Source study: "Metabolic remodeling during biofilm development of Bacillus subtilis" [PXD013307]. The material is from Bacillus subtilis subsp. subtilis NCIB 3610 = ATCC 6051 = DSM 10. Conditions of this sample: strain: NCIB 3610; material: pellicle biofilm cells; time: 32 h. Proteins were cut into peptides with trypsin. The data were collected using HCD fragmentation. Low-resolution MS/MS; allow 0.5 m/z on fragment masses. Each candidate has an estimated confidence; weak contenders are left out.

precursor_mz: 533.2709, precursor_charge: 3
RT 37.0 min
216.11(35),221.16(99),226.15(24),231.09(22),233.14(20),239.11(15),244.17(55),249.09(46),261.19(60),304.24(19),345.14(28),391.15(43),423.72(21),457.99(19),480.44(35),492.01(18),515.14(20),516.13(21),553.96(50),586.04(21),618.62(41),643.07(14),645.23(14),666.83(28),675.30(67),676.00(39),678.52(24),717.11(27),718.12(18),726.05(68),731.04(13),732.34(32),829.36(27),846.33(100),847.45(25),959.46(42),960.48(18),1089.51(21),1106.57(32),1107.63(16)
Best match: FTNEFINSIRDNK
Posterior probability: 0.99
PTMs: none
Chemical formula: C70H108N20O23
Calculated monoisotopic mass: 1596.7896 Da
Precursor mass error: +0.8 ppm
Share of listed intensity explained: 68%
Cleavages seen: 9 of 12
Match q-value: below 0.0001
From protein: Chromosomal replication initiator protein DnaA (dnaA, P05648)
Position in protein: 185-197
Observed mass: 1596.791 Da
Matched peaks:
  221.16 a_2
  231.09 b_2-H2O
  249.09 b_2
  261.19 y_2
  345.14 b_3-H2O
  423.72 y_7++
  480.44 y_8++
  515.14 y_4-NH3
  553.96 y_9++
  618.62 y_10++
  645.23 y_5
  666.83 y_11-NH3++ or y_11-H2O++
  675.30 y_11++
  726.05 y_12++
  732.34 y_6
  829.36 y_7-NH3
  846.33 y_7
  847.45 y_7 13C
  959.46 y_8
  960.48 y_8 13C
  1089.51 y_9-NH3
  1106.57 y_9
  1107.63 y_9 13C